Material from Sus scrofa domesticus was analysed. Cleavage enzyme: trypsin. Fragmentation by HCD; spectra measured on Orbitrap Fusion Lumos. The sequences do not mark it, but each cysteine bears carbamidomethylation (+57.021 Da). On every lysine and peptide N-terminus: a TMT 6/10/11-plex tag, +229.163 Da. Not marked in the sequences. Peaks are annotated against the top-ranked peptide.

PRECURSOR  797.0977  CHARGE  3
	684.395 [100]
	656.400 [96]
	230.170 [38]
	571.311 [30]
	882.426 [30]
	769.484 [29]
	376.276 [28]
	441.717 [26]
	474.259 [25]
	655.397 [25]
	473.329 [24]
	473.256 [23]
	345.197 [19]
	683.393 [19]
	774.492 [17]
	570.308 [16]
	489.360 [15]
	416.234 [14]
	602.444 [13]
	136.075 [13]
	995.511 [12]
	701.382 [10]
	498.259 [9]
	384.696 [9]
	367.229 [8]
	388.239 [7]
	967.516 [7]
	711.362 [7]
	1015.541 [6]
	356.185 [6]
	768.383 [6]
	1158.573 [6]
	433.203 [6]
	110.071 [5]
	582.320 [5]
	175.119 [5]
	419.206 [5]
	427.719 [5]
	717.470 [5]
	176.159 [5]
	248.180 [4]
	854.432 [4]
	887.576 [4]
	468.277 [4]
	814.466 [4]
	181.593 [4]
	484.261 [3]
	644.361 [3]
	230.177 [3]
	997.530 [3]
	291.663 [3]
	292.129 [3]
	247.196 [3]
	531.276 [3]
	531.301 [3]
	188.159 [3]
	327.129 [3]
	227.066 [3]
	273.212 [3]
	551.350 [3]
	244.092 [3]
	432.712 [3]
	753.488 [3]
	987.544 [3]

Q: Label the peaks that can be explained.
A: y1 376.276, y2 489.360, y3 602.444, y4 717.470, y5 774.492, y6 887.576, b1 367.229, b2 468.277, b3 582.320, b3(2+) 291.663, b4 711.362, b4(2+) 356.185, b5 768.383, b5(2+) 384.696, b6 882.426, b6(2+) 441.717, b7 995.511, b7(2+) 498.259, b8 1158.573, b6-H2O(2+) 432.712, b6-NH3(2+) 433.203, a6 854.432, a7 967.516, immonium H 110.071, immonium Y 136.075, tag ion 230.170

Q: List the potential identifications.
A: HTNEGNLYQDTLGDLLK, 0.99